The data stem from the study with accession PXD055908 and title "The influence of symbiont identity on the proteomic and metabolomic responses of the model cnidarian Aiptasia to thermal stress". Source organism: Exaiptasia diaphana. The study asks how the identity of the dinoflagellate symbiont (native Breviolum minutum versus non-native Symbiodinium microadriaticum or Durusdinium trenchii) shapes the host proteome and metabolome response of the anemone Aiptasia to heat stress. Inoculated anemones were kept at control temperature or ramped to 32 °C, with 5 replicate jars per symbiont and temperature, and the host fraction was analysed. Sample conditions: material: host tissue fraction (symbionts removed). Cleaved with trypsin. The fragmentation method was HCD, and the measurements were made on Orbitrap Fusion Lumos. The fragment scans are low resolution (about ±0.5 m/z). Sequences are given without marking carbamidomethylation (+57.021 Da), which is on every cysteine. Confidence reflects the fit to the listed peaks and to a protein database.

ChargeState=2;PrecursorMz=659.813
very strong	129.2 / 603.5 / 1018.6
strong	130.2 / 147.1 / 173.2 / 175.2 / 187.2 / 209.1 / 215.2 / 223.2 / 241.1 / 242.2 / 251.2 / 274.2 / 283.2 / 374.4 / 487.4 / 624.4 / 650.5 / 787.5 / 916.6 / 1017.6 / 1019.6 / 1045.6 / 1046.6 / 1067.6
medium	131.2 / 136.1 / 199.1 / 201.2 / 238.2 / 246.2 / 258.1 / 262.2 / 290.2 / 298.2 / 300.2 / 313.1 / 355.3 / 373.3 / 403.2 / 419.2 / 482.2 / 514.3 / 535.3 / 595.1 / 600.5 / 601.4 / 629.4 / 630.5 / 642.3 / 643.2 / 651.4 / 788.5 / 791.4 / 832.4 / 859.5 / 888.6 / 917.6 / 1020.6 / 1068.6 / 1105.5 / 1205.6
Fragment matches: 136.1 Imm-Y | 175.2 y1 | 246.2 a2 or y2 | 274.2 b2 | 374.4 y3 | 403.2 b3 | 487.4 y4 | 514.3 b4-H2O or y8-H2O++ | 603.5 y9++ | 624.4 y5 | 787.5 y6 | 788.5 y6 iso1 | 832.4 b6 | 916.6 y7 | 917.6 y7 iso1 | 1045.6 y8 | 1046.6 y8 iso1 | 1205.6 y9
Call: ICEEYHIQAR - 0.99
Modifications: only the fixed ones
Molecular formula: C56H87N17O18S
Calculated monoisotopic mass: 1317.6136 Da
Share of listed intensity explained: 29%
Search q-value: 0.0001
From protein: Arginine kinase (A0A913Y1U4)
Position in protein: 713-722
Protein's organism: Exaiptasia diaphana
Order not shown by the fragments: Q8-A9